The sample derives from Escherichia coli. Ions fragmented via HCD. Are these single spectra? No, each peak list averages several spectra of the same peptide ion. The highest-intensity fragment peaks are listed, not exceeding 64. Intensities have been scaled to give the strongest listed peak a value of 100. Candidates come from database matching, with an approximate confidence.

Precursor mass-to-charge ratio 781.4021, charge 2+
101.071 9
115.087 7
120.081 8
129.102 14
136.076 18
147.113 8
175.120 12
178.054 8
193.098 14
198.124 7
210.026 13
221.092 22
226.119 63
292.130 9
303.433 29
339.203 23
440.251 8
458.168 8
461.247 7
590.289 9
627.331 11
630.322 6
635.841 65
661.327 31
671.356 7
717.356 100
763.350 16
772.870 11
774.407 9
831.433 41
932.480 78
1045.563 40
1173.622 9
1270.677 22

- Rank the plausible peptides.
  GYAPQITGIAETNAR (confidence 99%)

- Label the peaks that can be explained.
  175.120 [y1+] | 461.247 [y4+] | 590.289 [y5+] | 661.327 [y6+] | 774.407 [y7+] | 831.433 [y8+] | 932.480 [y9+] | 1045.563 [y10+] | 1173.622 [y11+] | 1270.677 [y12+] | 635.841 [y12++] | 671.356 [y13++] | 221.092 [b2+] | 292.130 [b3+] | 630.322 [b6+] | 627.331 [y12-NH3++] | 193.098 [a2+] | 198.124 [int. PQ-CO] | 226.119 [int. PQ] | 339.203 [int. PQI] | 440.251 [int. PQIT] | 101.071 [immonium Q] | 136.076 [immonium Y]

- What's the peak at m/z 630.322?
  The peak at m/z 630.322 is b6+: the first 6 residues (GYAPQI), charge 1+.

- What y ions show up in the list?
  y1, y4, y5, y6, y7, y8, y9, y10, y11, y12 and y13.